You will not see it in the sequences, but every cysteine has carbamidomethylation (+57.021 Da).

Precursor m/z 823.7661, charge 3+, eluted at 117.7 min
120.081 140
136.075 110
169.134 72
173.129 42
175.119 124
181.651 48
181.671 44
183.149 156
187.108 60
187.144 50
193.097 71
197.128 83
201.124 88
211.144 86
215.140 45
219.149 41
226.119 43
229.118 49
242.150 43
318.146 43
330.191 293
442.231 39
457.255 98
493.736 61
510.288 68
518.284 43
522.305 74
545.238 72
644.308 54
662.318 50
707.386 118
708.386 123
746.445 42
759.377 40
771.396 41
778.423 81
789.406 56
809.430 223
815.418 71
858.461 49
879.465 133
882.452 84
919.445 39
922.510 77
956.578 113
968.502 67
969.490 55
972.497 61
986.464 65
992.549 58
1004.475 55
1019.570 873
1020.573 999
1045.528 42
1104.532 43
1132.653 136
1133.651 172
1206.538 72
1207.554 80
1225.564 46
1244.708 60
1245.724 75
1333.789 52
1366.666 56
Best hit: GYPVSSAPYGSASILPITWAYIR
Conf.: high, 99%
Other contenders: n/a
PTMs: none
Elemental formula: C117H173N27O32
Precursor mass error: +1.0 ppm
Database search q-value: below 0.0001
Organism: Mycobacterium tuberculosis
Neutral mass: 2468.276 Da
Peak assignments:
m/z 136.075: immonium Y
m/z 175.119: y1+
m/z 193.097: a2+
m/z 318.146: b3+
m/z 442.231: int. PVSSA
m/z 510.288: y8++
m/z 522.305: y4+
m/z 644.308: b7-H2O+
m/z 662.318: b7+
m/z 708.386: y5+
m/z 759.377: b8+
m/z 809.430: y6+
m/z 922.510: y7+
m/z 1019.570: y8+
m/z 1020.573: y8+ isotope
m/z 1132.653: y9+
m/z 1133.651: y9+ isotope
m/z 1206.538: b13-H2O+
m/z 1245.724: y10+

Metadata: The sample comes from Mycobacterium tuberculosis H37Rv. Digested with trypsin. The data come from Orbitrap Eclipse.